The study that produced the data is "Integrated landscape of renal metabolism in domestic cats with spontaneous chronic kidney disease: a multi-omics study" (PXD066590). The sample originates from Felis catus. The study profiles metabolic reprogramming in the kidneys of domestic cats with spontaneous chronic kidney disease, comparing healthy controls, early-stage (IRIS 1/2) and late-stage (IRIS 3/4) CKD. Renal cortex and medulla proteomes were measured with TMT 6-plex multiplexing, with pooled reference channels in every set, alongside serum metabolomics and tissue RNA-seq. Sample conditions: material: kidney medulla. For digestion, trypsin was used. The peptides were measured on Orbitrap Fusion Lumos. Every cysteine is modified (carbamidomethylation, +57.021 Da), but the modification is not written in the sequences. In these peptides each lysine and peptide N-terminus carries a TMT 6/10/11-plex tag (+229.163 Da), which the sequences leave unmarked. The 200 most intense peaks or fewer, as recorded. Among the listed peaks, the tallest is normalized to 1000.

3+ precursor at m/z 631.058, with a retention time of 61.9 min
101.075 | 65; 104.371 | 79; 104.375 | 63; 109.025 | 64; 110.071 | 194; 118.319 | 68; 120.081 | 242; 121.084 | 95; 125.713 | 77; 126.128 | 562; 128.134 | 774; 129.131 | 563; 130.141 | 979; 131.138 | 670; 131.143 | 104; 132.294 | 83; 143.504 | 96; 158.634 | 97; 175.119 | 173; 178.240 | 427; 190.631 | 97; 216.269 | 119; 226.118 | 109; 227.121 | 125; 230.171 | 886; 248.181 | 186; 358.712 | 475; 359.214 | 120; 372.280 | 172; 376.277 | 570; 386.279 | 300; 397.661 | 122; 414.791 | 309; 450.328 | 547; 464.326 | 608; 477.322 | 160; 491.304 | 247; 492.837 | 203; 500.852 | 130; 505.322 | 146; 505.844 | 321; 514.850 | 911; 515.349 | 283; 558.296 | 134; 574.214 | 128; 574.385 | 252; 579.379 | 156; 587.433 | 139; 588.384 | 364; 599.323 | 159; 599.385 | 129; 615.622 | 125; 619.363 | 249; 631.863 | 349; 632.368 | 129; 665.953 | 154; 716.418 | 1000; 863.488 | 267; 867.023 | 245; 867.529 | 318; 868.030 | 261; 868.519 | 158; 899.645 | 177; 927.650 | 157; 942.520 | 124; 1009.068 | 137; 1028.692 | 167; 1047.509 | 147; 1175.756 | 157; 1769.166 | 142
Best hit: KAIGVTFPQDK - almost certain
Mods: only the fixed ones
Elemental formula: C79[13C]12H150N17[15N]3O22
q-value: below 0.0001
From protein: Trans-1,2-dihydrobenzene-1,2-diol dehydrogenase (BAX, A0ABI7Y8B6)
Observed mass: 1890.152 Da
Matched peaks: 120.081 = imm F, 126.128 = reporter, 128.134 = reporter, 129.131 = reporter, 130.141 = reporter, 131.138 = reporter, 131.143 = reporter, 226.118 = internal PQ, 230.171 = tag ion, 358.712 = y4++, 359.214 = y4++ isotope, 376.277 = y1+, 386.279 = b3++, 414.791 = b4++, 464.326 = b5++, 491.304 = y2+, 505.844 = b6-H2O++, 514.850 = b6++, 515.349 = b6++ isotope, 579.379 = b7-H2O++, 587.433 = b1+, 588.384 = b7++, 619.363 = y3+, 716.418 = y4+, 863.488 = y5+, 899.645 = a5+, 927.650 = b5+, 1028.692 = b6+, 1175.756 = b7+